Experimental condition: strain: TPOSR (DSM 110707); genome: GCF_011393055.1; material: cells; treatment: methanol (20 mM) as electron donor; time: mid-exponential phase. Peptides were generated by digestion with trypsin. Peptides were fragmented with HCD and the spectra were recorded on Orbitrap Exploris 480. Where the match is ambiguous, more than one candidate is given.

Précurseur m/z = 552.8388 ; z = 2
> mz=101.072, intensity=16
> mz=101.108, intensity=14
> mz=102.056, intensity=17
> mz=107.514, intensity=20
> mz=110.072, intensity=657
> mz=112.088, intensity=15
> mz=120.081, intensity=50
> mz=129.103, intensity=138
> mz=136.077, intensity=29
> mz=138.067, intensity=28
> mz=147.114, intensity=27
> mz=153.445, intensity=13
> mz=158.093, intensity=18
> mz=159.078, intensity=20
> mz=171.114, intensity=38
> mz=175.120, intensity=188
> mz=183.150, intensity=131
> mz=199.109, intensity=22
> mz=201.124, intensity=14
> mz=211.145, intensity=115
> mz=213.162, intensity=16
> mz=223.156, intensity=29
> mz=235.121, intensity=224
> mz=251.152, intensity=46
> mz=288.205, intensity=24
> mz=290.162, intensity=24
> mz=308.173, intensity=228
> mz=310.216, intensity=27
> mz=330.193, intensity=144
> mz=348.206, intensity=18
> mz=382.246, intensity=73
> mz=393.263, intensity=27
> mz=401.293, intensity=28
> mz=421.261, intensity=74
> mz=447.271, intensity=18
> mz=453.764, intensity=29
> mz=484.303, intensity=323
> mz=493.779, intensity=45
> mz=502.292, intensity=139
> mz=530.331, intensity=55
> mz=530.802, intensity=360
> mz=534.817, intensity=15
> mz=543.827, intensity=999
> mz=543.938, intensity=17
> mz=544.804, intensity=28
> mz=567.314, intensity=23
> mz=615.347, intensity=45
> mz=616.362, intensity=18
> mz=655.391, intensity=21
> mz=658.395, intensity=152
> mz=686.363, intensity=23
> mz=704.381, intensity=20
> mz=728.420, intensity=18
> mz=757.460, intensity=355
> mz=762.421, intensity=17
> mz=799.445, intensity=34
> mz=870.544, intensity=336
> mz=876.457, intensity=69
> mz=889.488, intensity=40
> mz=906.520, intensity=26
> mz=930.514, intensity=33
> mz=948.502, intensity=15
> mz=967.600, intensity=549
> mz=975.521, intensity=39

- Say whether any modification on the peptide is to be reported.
  No, there is none to report.

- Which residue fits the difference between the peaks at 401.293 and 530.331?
  Spacing 129.038 -> glutamate (E), residue mass 129.043.

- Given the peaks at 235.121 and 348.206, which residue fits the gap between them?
  Taking the difference yields 113.085, in agreement with leucine or isoleucine (L/I), residue mass 113.084.

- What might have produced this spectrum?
  HPLVQEIIR
Chance of being right: 90%

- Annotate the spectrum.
  m/z 101.072: Imm-Q
m/z 102.056: Imm-E
m/z 110.072: Imm-H
m/z 112.088: Imm-R-NH3
m/z 158.093: y1-NH3
m/z 175.120: y1
m/z 183.150: int(PL-CO)
m/z 211.145: int(PL)
m/z 213.162: int(LV)
m/z 235.121: b2
m/z 288.205: y2
m/z 310.216: int(PLV)
m/z 330.193: b3-H2O
m/z 348.206: b3
m/z 401.293: y3
m/z 447.271: b4
m/z 484.303: y8^2+
m/z 530.331: y4
m/z 543.827: p-H2O^2+
m/z 567.314: int(PLVQE)
m/z 658.395: y5
m/z 686.363: b6-H2O
m/z 704.381: b6
m/z 757.460: y6
m/z 799.445: b7-H2O
m/z 870.544: y7
m/z 967.600: y8

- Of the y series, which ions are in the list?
  y1, y2, y3, y4, y5, y6, y7 and y8.

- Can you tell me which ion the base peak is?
  The identity of the m/z 543.827 peak is p-H2O^2+: the whole peptide after loss of water.

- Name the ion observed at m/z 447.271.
  The peak at m/z 447.271 belongs to b4, i.e. the first 4 residues (HPLV), charge 1+.